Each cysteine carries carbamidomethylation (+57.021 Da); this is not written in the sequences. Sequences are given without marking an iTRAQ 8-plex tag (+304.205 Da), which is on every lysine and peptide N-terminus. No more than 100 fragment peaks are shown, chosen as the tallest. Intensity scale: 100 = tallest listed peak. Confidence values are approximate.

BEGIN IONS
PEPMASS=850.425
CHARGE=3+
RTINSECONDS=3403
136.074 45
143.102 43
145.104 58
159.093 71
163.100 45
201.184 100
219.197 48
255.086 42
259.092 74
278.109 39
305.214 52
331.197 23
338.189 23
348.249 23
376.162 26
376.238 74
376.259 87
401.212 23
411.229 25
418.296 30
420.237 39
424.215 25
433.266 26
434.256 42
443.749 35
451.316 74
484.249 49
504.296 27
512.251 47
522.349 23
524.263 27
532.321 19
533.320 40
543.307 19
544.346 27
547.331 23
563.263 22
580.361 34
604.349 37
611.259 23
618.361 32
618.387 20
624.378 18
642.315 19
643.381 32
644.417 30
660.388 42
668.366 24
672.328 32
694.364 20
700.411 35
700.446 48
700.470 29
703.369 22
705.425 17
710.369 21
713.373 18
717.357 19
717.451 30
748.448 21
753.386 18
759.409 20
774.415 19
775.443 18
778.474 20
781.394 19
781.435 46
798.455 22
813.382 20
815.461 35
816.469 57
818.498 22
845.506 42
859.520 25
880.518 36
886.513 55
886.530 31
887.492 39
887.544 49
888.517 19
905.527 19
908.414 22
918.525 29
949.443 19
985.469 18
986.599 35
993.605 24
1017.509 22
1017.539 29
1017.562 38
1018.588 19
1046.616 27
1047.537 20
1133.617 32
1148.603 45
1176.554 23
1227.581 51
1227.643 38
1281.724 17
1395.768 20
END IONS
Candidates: {"APAVGWMMYNMLVSNEK": "99%"}
Modified residues: only the fixed ones | Elemental formula: C100[13C]14H181N27[15N]2O30S3 | Theoretical neutral mass: 2548.3102 Da | From protein: AB hydrolase-1 domain-containing protein (Ahy_B01g056895, A0A445AZS7) | Residues: 224-240 | Neutral mass: 2548.253 Da | Residues whose order the peaks leave open: P2-A3, V4-G5, Y9-M11, S14-N15
Assignments: 136.074 Y immonium | 159.093 W immonium | 305.214 tag ion | 348.249 a1 | 376.259 b1 | 451.316 y1 | 544.346 b3 | 580.361 y2 | 700.446 b5 | 781.435 y4 | 880.518 y5 | 886.513 b6 | 993.605 y6 | 1017.539 b7 | 1148.603 b8

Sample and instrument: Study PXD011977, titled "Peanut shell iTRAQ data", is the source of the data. Sample origin: Arachis hypogaea. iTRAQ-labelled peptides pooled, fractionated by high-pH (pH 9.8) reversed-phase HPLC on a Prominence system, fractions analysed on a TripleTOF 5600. Experimental condition: run type: fraction series; material: shell; extract: high-pH reversed-phase peptide fraction; itraq channels: mixed treatment conditions. Proteins were cut into peptides with trypsin. Instrument: TripleTOF 5600.